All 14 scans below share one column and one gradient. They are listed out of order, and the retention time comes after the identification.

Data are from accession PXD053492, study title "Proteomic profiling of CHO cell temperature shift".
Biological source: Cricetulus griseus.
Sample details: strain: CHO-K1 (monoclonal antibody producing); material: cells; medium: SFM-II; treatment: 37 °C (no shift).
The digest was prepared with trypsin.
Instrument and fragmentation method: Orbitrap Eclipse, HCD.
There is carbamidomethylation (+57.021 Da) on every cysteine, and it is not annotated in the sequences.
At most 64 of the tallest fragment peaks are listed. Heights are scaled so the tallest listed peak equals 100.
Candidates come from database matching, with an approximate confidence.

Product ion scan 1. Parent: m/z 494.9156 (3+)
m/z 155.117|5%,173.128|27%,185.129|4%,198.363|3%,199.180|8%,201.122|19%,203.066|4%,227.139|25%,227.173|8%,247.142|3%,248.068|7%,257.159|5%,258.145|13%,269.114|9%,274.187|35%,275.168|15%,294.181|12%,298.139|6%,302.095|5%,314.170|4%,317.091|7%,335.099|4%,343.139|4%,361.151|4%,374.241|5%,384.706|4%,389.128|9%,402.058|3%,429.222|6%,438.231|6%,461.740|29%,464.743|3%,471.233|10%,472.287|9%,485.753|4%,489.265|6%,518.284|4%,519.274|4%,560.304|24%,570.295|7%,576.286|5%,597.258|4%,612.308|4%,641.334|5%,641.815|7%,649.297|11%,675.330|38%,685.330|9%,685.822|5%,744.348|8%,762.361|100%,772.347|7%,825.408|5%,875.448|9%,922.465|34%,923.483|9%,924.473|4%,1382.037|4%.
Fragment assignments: y2 (274.187), y6++ (384.706), y7 (825.408), y8 (922.465), y8++ (461.740), y9++ (518.284), y11++ (641.815), y12++ (685.330), b2 (201.122), b3 (361.151), y2-NH3 (257.159), b3-H2O (343.139), a2 (173.128), int(SCS-H2O) (317.091), int(SCS) (335.099), int(PGHELD) (649.297)
Proposed peptides:
#1 LSCSLPGHELDVR, probability 0.99
RT: 57.7 min

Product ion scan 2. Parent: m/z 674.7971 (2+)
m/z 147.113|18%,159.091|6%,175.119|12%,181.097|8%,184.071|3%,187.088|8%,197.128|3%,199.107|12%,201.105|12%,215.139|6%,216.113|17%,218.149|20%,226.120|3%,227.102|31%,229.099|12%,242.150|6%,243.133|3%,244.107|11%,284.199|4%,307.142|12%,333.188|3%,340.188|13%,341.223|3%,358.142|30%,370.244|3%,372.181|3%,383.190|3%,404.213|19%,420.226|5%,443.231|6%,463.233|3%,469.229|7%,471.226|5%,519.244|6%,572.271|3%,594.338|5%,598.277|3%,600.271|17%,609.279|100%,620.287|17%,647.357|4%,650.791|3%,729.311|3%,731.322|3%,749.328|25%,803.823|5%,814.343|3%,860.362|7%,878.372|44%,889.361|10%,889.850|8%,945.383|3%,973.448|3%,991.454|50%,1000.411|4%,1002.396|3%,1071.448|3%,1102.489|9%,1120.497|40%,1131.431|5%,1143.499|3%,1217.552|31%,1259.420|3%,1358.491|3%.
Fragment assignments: y1 (147.113), y2 (218.149), y4 (404.213), y5 (519.244), y6 (620.287), y7 (749.328), y8 (878.372), y9 (991.454), y10 (1120.497), y11 (1217.552), y11++ (609.279), b2 (229.099), b3 (358.142), b4 (471.226), b5 (600.271), b6 (729.311), b8 (945.383), b9 (1002.396), y7-H2O (731.322), y8-H2O (860.362), y9-H2O (973.448), y10-H2O (1102.489), a2 (201.105), a4 (443.231), a5 (572.271), int(PE-CO) (199.107), int(EL-CO) (215.139), int(PE) (227.102), int(EL) (243.133), int(PEL) (340.188), int(PELE) (469.229)
Proposed peptides:
#1 MPELEETDGEAK, probability 0.99
RT: 51.1 min

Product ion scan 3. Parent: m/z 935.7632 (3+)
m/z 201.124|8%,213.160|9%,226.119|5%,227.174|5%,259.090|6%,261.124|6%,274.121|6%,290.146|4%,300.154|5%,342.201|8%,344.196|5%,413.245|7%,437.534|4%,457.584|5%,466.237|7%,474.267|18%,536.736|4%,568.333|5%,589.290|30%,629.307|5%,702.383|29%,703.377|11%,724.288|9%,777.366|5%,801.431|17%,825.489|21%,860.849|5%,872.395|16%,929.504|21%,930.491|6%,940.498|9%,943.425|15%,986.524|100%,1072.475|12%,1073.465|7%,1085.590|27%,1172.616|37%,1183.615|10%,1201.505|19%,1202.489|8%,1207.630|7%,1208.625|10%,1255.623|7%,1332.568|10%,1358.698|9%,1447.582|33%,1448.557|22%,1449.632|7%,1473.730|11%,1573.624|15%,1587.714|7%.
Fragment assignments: y2 (290.146), y4 (474.267), y5 (589.290), y6 (702.383), y7 (801.431), y8 (929.504), y9 (986.524), y10 (1085.590), y11 (1172.616), y12 (1358.698), y13 (1473.730), b2 (201.124), b5 (466.237), b6 (629.307), b9 (872.395), b10 (943.425), b11 (1072.475), b11++ (536.736), b12 (1201.505), b13 (1332.568), b14 (1447.582), b14++ (724.288), b16++ (860.849), int(VL) (213.160), int(EE) (259.090), int(LDA) (300.154)
Proposed peptides:
#1 SLHGAYGDAAEEMDWSVGQVLDALDR, probability 0.99
RT: 131.3 min

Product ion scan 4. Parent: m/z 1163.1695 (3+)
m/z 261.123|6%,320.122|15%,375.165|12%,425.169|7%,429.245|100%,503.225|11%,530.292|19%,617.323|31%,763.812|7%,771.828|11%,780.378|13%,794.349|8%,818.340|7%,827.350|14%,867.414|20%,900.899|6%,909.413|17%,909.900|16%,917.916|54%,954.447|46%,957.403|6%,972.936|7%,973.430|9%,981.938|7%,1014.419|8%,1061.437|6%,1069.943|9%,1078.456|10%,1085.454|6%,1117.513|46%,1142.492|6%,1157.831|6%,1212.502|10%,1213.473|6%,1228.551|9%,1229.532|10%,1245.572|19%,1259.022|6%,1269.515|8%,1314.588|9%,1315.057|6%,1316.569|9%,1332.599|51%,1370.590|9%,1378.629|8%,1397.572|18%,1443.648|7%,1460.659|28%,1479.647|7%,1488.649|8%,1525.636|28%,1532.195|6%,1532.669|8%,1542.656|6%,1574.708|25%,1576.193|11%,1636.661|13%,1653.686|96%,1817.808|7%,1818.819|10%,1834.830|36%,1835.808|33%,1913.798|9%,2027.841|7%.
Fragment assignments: y4 (429.245), y5 (530.292), y6 (617.323), y7 (780.378), y8 (867.414), y9 (954.447), y10 (1117.513), y11 (1245.572), y12 (1332.599), y13 (1460.659), y14 (1574.708), y16 (1834.830), y16++ (917.916), y17++ (981.938), y23++ (1314.588), y24++ (1378.629), y26++ (1488.649), y27++ (1532.195), b4 (425.169), b11 (1212.502), b12 (1269.515), b13 (1397.572), b14 (1525.636), b15 (1653.686), b15++ (827.350), b17 (1913.798), b17++ (957.403), b18 (2027.841), b18++ (1014.419), b19++ (1078.456), y11-NH3 (1228.551), y13-NH3 (1443.648), y16-NH3 (1817.808), y16-NH3++ (909.413), y17-H2O++ (972.936), y17-NH3++ (973.430), y26-H2O++ (1479.647), b3-H2O (320.122), b15-NH3 (1636.661), b15-H2O++ (818.340), b19-NH3++ (1069.943), b22-NH3++ (1259.022), int(PY) (261.123), int(PYN) (375.165), int(QPYN) (503.225), y16-NH3 M+1 (1818.819)
Proposed peptides:
#1 SSYSSGYQSHQGQQQPYNQSQYSSYSTPQGK, probability 0.99
RT: 50.7 min

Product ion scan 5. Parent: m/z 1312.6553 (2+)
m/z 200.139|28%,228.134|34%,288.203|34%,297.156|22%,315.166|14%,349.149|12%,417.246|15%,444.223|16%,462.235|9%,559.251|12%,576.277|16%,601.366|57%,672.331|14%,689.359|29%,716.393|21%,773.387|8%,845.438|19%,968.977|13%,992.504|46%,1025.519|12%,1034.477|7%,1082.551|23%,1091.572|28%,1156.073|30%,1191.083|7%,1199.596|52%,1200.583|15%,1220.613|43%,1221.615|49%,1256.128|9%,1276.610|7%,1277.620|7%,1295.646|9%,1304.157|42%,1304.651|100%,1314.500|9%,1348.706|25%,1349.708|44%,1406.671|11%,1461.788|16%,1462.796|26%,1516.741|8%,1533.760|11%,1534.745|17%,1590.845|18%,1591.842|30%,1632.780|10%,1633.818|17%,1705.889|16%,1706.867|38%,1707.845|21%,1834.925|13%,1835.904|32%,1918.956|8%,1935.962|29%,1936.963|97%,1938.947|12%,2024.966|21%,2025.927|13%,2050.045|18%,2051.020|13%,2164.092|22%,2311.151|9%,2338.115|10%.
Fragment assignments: y2 (288.203), y3 (417.246), y5 (601.366), y6 (716.393), y7 (845.438), y8 (992.504), y9 (1091.572), y10 (1220.613), y11 (1348.706), y12 (1461.788), y13 (1590.845), y15 (1834.925), y16 (1935.962), b2 (228.134), b3 (315.166), b4 (462.235), b5 (576.277), b6 (689.359), b9 (1034.477), b11 (1276.610), b13 (1533.760), b3-H2O (297.156), b4-H2O (444.223), b5-NH3 (559.251), b6-NH3 (672.331), b7-NH3 (773.387), a2 (200.139), parent-NH3++ (1304.157), int(SFN) (349.149), y10 M+1 (1221.615), b11 M+1 (1277.620), parent-NH3++ M+1 (1304.651), y12 M+1 (1462.796), y13 M+1 (1591.842)
Proposed peptides:
#1 NLSFNITEDELKEVFEDALEIR, probability 0.99
RT: 137.2 min

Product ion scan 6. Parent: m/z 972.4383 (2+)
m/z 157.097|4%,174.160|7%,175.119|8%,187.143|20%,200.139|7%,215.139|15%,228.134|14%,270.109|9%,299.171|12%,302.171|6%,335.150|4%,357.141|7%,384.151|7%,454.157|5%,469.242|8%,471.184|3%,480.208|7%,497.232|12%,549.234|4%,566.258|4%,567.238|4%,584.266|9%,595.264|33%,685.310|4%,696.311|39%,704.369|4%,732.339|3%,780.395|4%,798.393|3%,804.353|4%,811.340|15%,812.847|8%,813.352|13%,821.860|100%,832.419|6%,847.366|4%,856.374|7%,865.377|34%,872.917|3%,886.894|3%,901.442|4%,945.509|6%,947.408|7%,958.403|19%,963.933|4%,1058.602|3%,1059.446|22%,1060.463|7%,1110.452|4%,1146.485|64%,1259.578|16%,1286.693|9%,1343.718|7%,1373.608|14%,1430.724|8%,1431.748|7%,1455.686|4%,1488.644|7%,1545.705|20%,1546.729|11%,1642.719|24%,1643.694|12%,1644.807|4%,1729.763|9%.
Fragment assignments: y1 (175.119), y2 (335.150), y4 (595.264), y5 (696.311), y6 (811.340), y7 (958.403), y8 (1059.446), y9 (1146.485), y10 (1259.578), y11 (1373.608), y12 (1488.644), y14 (1642.719), y14++ (821.860), y15 (1729.763), y15++ (865.377), b2 (215.139), b3 (302.171), b7 (685.310), b8 (798.393), y14-H2O++ (812.847), y14-NH3++ (813.352), y15-H2O++ (856.374), b8-H2O (780.395), a2 (187.143), parent-NH3++ (963.933), int(NL-CO) (200.139), int(NL) (228.134), int(PGD) (270.109), int(SPGD) (357.141), int(PGDN) (384.151), int(PGDNL) (497.232), int(PGDNLS) (584.266)
Proposed peptides:
#1 TLSPGDNLSTFDTPYCR, probability 0.99
RT: 85.4 min

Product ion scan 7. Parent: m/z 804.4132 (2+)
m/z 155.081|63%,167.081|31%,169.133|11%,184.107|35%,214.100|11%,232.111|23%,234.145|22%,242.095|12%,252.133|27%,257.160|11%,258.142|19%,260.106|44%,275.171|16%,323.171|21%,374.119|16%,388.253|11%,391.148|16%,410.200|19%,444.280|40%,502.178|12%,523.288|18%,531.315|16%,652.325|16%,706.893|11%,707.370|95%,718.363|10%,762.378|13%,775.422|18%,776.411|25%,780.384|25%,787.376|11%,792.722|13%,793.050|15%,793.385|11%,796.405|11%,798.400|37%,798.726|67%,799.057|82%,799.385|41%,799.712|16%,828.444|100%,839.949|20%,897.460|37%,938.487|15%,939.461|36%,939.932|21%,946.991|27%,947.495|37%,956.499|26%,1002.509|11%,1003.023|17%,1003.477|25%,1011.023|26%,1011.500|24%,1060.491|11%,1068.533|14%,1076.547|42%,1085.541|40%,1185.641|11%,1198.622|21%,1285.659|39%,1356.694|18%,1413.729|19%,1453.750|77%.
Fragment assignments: y2 (234.145), y4 (444.280), y5 (531.315), y8 (828.444), y9 (956.499), y10 (1085.541), y11 (1198.622), y12 (1285.659), y13 (1356.694), y14 (1453.750), b2 (155.081), b3 (252.133), b4 (323.171), b5 (410.200), b6 (523.288), b7 (652.325), b8 (780.384), y9-H2O (938.487), y9-NH3 (939.461), y10-NH3 (1068.533), y14-H2O++ (718.363), b8-H2O (762.378), b11-NH3 (1060.491)
Proposed peptides:
#1 GPPASLEQPEASPISK, probability 0.99
RT: 60.3 min

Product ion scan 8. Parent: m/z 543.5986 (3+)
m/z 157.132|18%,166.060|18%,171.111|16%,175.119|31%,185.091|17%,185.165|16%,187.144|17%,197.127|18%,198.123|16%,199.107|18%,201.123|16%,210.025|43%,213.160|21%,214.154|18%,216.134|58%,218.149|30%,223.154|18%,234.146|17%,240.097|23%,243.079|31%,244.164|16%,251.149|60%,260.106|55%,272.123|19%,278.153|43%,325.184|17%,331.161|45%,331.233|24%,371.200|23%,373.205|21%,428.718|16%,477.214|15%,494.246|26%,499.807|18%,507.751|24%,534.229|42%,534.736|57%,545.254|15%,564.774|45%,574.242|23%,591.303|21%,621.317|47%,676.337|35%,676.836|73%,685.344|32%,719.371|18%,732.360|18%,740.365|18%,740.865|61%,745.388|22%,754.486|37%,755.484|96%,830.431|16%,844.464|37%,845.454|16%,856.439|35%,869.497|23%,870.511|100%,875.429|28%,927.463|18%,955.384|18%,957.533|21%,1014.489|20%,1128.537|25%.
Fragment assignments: y2 (278.153), y5 (591.303), y6 (719.371), y7 (856.439), y7++ (428.718), y8 (927.463), y9 (1014.489), y9++ (507.751), y10 (1128.537), y10++ (564.774), y11++ (621.317), y12++ (685.344), b2 (260.106), y12-H2O++ (676.337), y12-NH3++ (676.836), y13-H2O++ (740.365), y13-NH3++ (740.865), b2-NH3 (243.079)
Proposed peptides:
#1 MQQLNSAHQEALMK, probability 0.99
RT: 42.6 min

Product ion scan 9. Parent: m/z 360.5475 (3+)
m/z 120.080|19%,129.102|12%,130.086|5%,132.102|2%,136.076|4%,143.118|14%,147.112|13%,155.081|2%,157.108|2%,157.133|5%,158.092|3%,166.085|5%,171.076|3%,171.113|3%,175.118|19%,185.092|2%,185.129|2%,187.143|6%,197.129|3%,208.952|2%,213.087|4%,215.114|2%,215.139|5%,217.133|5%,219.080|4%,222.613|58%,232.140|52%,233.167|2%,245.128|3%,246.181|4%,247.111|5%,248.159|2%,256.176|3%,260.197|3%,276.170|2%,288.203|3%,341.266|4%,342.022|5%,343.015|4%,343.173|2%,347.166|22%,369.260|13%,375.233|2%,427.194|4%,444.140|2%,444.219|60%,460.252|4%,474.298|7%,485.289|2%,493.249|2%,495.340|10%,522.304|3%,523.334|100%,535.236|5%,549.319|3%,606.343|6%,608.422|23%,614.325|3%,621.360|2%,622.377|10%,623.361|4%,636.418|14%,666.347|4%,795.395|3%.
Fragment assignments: y1 (175.118), y2 (232.140), y3 (347.166), y4 (444.219), y4++ (222.613), y6 (614.325), b2 (256.176), b3 (369.260), b5 (523.334), b6 (636.418), y1-H2O (157.108), y1-NH3 (158.092), y2-NH3 (215.114), y4-NH3 (427.194), b2-NH3++ (120.080), a3 (341.266), a5 (495.340), a6 (608.422), int(GL-CO) (143.118), int(PG) (155.081), int(GL) (171.113), int(PD-CO) (185.092), int(PD) (213.087)
Proposed peptides:
#1 RVIPGLPDGR, probability 0.99
RT: 51.4 min

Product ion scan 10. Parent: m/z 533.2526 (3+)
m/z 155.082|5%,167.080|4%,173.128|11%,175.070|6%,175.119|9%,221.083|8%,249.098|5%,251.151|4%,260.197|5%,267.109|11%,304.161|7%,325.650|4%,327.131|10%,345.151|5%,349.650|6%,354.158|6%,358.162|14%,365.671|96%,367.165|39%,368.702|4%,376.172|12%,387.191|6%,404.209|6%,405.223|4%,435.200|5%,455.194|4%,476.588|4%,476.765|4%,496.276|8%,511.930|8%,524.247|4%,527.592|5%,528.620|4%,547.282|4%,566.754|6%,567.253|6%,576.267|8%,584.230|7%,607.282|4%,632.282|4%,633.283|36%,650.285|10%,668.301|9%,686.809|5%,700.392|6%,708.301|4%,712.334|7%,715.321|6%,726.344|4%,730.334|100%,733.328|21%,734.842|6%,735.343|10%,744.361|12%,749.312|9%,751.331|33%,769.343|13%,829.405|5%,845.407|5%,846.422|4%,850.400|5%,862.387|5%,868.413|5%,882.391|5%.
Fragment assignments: y3 (404.209), y5 (576.267), y6 (633.283), y7 (730.334), y7++ (365.671), y8 (829.405), y14++ (734.842), b2 (267.109), b5 (567.253), b6 (668.301), b7 (769.343), b8 (868.413), y3-NH3 (387.191), y7-H2O (712.334), y14-NH3++ (726.344), b2-H2O (249.098), b4-H2O (435.200), b6-H2O (650.285), b6-H2O++ (325.650), b7-H2O (751.331), b7-H2O++ (376.172), b8-H2O (850.400), int(PG) (155.082), int(PGGD) (327.131), int(PGGDQE) (584.230), y14++ M+1 (735.343)
Proposed peptides:
#1 EHVSNTTVPGGDQEK, probability 0.99
RT: 24.8 min

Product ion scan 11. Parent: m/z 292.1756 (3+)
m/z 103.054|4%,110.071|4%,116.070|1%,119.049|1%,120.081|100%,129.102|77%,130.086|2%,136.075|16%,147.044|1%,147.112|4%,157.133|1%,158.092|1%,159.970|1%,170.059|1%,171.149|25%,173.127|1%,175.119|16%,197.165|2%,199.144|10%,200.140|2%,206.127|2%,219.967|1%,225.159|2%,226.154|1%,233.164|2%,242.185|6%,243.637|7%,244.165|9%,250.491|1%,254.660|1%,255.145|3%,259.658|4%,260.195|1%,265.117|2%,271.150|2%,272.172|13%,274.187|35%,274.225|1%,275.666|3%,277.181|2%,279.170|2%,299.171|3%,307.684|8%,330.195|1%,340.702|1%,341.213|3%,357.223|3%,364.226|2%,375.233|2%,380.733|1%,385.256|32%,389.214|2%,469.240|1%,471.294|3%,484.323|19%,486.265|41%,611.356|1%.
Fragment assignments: y1 (175.119), y2 (274.187), y3 (389.214), y4 (486.265), y4++ (243.637), y5++ (307.684), y6++ (364.226), y1-NH3 (158.092), y4-NH3 (469.240), y5-NH3++ (299.171), a2 (233.164), int(KP) (226.154), int(LK) (242.185), immonium F (120.081)
Proposed peptides:
#1 FLKPDVR, probability 0.99
RT: 35.6 min

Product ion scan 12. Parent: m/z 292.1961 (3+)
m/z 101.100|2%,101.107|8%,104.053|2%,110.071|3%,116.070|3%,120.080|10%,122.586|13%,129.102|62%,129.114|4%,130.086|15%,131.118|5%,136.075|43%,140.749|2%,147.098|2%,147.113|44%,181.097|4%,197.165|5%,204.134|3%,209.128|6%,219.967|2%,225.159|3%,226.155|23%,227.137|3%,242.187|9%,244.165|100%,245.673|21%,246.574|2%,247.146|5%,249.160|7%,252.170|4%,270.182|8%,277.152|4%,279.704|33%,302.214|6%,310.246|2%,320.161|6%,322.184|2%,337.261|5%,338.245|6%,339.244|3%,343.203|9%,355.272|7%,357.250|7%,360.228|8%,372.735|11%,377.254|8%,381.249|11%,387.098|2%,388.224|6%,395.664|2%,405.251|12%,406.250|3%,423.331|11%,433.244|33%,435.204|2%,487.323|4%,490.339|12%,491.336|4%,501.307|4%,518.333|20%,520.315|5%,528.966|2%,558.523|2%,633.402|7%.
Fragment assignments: y1 (147.113), y2 (244.165), y2++ (122.586), y3 (357.250), y4 (520.315), y5 (633.402), y6++ (381.249), b2 (242.187), b3 (355.272), b4 (518.333), y1-H2O (129.102), y1-NH3 (130.086), y2-H2O (226.155), y2-NH3 (227.137), y6-NH3++ (372.735), b2-NH3 (225.159), b3-H2O (337.261), b3-NH3 (338.245), b4-NH3 (501.307), a4 (490.339), int(LY-CO) (249.160), int(LY) (277.152), int(KLY) (405.251), immonium K (101.107), immonium Y (136.075)
Proposed peptides:
#1 LKLYLPK, probability 0.99
RT: 56.4 min

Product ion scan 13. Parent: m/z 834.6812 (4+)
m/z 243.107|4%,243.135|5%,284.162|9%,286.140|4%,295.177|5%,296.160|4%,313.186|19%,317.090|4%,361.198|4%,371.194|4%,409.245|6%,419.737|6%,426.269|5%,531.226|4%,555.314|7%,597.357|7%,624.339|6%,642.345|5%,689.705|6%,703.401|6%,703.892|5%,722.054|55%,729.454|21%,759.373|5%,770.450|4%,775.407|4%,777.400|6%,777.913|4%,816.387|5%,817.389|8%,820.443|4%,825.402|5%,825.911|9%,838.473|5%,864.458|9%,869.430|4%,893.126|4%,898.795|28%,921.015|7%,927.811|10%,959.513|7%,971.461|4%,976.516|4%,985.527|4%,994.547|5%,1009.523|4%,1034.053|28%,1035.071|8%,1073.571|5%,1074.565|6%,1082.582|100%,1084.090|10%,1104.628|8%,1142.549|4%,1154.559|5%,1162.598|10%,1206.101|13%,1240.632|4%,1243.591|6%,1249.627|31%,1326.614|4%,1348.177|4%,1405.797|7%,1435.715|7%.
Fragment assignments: y7 (729.454), y11++ (597.357), y13 (1405.797), y13++ (703.401), y16++ (864.458), y17++ (921.015), y18++ (985.527), y19++ (1034.053), y19+++ (689.705), y20++ (1082.582), y20+++ (722.054), y21++ (1162.598), y21+++ (775.407), y22++ (1206.101), y23++ (1249.627), y25+++ (898.795), y26+++ (927.811), b3 (313.186), b4 (426.269), b5 (555.314), b6 (642.345), b8 (838.473), y18-H2O++ (976.516), y20-H2O++ (1073.571), y23-H2O++ (1240.632), b3-H2O (295.177), b3-NH3 (296.160), b4-NH3 (409.245), b6-H2O (624.339), b8-H2O (820.443), b11-H2O (1154.559), int(LE) (243.135), int(SPV) (284.162), int(SPVS) (371.194), int(PVSSC) (531.226)
Proposed peptides:
#1 QAILESPVSSCPPELANHPDAQHKPGTILTK, probability 0.99
RT: 68.7 min

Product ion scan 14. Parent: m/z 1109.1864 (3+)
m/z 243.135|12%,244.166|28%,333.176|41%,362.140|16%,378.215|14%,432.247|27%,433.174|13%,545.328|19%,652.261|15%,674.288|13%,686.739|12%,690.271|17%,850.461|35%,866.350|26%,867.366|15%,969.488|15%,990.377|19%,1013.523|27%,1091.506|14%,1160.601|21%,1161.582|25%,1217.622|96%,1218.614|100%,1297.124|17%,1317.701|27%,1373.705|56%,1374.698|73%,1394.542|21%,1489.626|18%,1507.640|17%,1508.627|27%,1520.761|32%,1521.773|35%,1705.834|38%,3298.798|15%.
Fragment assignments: y3 (333.176), y4 (432.247), y5 (545.328), y8 (850.461), y9 (1013.523), y10 (1160.601), y11 (1217.622), y13 (1373.705), y14 (1520.761), y16 (1705.834), b3 (362.140), b4 (433.174), b6 (690.271), b9 (990.377), b13 (1394.542), b14 (1507.640), b14-H2O (1489.626), int(EL) (243.135), y13 M+1 (1374.698), y14 M+1 (1521.773)
Proposed peptides:
#1 MTEAQEDGQSTSELIGQFGVGFYSAFLVADK, probability 0.99
RT: 141.6 min